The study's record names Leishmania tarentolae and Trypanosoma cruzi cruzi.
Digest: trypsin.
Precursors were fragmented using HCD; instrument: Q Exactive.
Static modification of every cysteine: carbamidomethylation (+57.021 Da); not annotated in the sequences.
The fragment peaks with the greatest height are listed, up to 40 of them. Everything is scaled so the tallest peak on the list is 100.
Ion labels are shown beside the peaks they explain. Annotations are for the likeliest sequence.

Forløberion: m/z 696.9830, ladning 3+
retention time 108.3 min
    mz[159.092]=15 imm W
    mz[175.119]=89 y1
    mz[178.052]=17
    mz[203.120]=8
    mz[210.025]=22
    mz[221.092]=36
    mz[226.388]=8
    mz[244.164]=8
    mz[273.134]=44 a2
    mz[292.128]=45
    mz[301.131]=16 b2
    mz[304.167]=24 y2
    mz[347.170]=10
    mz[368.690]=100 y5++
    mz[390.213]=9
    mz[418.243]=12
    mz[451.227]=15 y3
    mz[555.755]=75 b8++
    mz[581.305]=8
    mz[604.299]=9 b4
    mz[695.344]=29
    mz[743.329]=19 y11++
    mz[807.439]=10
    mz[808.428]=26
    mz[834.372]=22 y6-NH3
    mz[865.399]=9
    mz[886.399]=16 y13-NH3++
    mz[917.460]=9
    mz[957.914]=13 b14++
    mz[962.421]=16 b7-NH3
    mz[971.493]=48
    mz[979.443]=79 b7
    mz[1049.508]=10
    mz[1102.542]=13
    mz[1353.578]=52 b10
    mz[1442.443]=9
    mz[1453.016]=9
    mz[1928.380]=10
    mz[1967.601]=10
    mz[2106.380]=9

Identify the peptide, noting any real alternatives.
#1 NWFRPYDMQDERFER (99%)

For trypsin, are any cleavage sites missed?
Missed cleavages: 1; C-terminal to R12.

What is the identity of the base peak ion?
m/z: 368.690 | Ion: y5++ | Description: the last 5 residues (ERFER), charge 2+